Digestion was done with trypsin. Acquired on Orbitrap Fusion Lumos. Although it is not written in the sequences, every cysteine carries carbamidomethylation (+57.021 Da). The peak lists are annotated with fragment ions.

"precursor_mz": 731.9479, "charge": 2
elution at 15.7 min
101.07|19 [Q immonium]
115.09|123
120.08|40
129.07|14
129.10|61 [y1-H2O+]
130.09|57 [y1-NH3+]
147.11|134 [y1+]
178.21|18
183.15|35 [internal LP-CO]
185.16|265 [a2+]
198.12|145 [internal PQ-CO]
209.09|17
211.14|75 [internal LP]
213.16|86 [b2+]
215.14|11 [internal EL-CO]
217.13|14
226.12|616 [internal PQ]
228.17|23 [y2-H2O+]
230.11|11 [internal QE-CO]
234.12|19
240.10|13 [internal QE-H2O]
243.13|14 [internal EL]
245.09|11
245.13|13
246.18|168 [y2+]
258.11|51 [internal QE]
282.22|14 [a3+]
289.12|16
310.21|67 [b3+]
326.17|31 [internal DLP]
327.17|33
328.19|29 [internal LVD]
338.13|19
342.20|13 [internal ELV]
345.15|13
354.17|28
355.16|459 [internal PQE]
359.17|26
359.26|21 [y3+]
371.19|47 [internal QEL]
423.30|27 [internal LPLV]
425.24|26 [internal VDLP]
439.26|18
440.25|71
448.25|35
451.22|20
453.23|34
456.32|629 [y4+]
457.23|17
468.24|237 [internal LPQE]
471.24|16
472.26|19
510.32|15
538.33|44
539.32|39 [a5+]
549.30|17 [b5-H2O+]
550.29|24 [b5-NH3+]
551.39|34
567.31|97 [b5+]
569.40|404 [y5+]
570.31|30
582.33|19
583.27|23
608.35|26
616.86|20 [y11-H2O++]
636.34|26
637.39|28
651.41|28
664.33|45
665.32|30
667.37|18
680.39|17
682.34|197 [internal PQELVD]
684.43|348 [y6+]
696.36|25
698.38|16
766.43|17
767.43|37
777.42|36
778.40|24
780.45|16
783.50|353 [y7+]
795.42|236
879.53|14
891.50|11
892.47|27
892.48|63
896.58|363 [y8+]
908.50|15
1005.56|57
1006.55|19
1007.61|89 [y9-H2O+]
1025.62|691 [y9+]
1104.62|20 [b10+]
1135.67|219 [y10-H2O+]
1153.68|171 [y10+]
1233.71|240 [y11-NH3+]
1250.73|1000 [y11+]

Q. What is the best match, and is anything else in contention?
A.
- VLPQELVDLPLVK: firm, 99%

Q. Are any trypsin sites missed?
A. No.

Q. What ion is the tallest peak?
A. m/z 1250.73 is y11+: the last 11 residues (PQELVDLPLVK), charge 1+.